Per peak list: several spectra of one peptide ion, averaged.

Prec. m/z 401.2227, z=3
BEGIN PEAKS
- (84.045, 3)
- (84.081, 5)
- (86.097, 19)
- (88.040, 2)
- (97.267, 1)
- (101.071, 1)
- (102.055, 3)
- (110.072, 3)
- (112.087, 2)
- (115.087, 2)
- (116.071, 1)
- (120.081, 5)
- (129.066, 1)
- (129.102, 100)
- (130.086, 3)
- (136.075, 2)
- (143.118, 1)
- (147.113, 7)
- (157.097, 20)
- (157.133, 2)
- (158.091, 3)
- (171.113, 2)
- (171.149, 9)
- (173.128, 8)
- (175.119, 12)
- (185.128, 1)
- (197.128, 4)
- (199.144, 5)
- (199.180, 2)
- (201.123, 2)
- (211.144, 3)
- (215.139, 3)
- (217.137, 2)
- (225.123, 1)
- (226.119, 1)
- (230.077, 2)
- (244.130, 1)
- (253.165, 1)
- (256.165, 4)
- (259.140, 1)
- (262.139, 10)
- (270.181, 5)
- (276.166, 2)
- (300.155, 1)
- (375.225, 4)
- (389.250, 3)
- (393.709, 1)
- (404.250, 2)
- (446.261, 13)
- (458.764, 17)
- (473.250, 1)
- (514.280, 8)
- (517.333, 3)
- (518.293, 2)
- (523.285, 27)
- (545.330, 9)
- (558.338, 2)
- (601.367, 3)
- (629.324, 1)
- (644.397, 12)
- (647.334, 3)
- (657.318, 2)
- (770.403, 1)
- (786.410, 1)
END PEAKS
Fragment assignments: 84.05 [imm. E-H2O] | 86.10 [imm. L/I] | 102.06 [imm. E] | 112.09 [imm. R-NH3] | 129.10 [a2] | 157.10 [b2] | 158.09 [y1-NH3] | 175.12 [y1] | 197.13 [int(LT-H2O)] | 215.14 [int(LT)] | 259.14 [y2-NH3] | 276.17 [y2] | 389.25 [y3] | 393.71 [y6-NH3²⁺] | 458.76 [y7²⁺] | 518.29 [y4] | 523.29 [y8²⁺] | 629.32 [y5-H2O] | 647.33 [y5] | 786.41 [y6-NH3]
Sequence: GVEIREELTR - 0.99
Modifications: none
From protein: Multifunctional CCA protein (cca, P06961)
Taxon: Escherichia coli
Residues whose order the peaks leave open: G1-V2, I4-R5

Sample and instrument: The sample was prepared from Escherichia coli. Fragmentation used: HCD.